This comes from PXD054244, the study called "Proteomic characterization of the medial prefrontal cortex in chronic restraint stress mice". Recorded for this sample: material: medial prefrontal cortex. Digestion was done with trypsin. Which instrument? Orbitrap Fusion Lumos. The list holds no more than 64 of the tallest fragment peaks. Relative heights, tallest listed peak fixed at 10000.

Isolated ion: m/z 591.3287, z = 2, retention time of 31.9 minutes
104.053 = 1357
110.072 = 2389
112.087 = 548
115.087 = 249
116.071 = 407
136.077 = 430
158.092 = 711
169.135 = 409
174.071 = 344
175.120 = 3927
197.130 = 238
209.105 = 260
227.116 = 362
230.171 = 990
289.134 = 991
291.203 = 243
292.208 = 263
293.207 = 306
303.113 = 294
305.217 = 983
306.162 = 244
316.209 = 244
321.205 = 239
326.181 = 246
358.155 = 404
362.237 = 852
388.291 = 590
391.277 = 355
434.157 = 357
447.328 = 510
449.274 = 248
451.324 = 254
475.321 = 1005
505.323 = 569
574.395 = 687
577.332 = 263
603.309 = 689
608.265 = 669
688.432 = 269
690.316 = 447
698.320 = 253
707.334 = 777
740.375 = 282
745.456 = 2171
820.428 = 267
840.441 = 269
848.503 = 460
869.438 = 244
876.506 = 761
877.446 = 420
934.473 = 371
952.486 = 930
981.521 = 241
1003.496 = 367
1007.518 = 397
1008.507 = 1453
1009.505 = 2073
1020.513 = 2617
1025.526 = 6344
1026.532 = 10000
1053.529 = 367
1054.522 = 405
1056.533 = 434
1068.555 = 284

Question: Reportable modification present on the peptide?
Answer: Yes. Reportable: a TMTpro tag on the N-terminus.

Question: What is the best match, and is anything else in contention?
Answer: [TMTpro]-GIVGGGMMR [very strong, 99%]

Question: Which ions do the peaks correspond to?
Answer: 104.053 -> imm M, 112.087 -> imm R-NH3, 158.092 -> y1-NH3+, 175.120 -> y1+, 289.134 -> y2-NH3+, 303.113 -> int. GGGM, 305.217 -> cleaved tag, 306.162 -> y2+, 362.237 -> b1+, 447.328 -> a2+, 475.321 -> b2+, 574.395 -> b3+, 608.265 -> y6+, 688.432 -> b5+, 690.316 -> y7-NH3+, 707.334 -> y7+, 745.456 -> b6+, 820.428 -> y8+, 848.503 -> a7+, 876.506 -> b7+

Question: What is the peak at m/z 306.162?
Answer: m/z 306.162 = y2+; the last 2 residues (MR), charge 1+.